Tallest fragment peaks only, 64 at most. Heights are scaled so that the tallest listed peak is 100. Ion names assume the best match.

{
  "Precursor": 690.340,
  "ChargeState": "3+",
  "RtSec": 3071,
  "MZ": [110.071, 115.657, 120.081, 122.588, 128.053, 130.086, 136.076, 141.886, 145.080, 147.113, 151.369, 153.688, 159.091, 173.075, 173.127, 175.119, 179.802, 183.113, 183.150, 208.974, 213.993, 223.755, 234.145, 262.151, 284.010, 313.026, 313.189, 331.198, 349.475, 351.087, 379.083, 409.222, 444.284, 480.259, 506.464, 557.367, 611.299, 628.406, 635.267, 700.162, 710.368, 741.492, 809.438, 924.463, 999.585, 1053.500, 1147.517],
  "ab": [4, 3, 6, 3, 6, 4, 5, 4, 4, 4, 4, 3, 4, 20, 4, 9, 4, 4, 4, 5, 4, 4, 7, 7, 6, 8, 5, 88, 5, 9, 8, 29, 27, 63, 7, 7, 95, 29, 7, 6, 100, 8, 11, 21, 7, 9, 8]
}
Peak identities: y1 +R at 175.119 | y2 +S at 262.151 | y3 +F at 409.222 | y4 +A at 480.259 | y5 +M at 611.299 | y6 +V at 710.368 | y7 +V at 809.438 | y8 +D at 924.463 | y9 +E at 1053.500 | a2 at 183.150 | H immonium at 110.071 | F immonium at 120.081
Ranked matches:
- LPPHSIDQGAEDVVMAFSR [firm]
Matched intensity: 52%
Measured neutral mass: 2067.998 Da
Order not shown by the fragments: L1-A10

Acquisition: The sample under study is from Homo sapiens. Which fragmentation method? HCD.